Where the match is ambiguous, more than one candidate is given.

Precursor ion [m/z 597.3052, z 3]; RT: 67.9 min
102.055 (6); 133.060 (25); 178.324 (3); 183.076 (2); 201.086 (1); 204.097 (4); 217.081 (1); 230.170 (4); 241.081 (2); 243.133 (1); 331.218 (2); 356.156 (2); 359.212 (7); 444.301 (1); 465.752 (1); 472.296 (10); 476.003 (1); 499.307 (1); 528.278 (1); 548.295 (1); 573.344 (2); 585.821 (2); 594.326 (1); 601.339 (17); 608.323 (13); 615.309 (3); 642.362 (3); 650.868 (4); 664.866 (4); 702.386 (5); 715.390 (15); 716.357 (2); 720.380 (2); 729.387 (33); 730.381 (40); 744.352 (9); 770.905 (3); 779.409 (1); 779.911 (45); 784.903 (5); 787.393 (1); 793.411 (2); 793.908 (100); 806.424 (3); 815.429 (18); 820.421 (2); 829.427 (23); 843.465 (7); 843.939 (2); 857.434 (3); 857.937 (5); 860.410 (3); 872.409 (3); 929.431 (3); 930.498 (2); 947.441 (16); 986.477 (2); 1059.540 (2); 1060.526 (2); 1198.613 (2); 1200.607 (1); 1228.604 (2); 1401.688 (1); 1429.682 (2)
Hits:
1. (tmt)-ELEELSERLEEAGG (confidence 50%)
2. (tmt)-ELEEISERLEEAGG (confidence 50%)
Explained peaks (first sequence):
793.91,b11^2
730.38,b4
729.39,b10^2
133.06,y2
829.43,b12^2
601.34,b3
947.44,y9
608.32,b8^2
472.30,b2
359.21,b1
843.47,b5
102.06,E immonium
702.39,a4
857.94,b13^2
784.90,b11-H2O^2
204.10,y3
230.17,whole tag
664.87,b9^2
860.41,y8
929.43,y9-H2O
1198.61,b8-NH3
716.36,y13^2
1060.53,y10
1059.54,b7
331.22,a1
820.42,b12-H2O^2
930.50,b6
720.38,b10-H2O^2
573.34,a3
183.08,int EA-H2O
243.13,int LE
444.30,a2
528.28,int ERLE
201.09,int EA
217.08,int SE

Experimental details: The sample was prepared from Mus musculus. Conditions of this sample: strain: C57BL/6J; material: quadriceps muscle; extract: TiO2 phosphopeptide enrichment (acetyl-lysine flow-through); sex: female; mixed groups: young, aged, aged + Corylin, pooled reference. Peptides were produced with trypsin as the protease. Measurements were performed with Orbitrap Fusion Lumos as the instrument.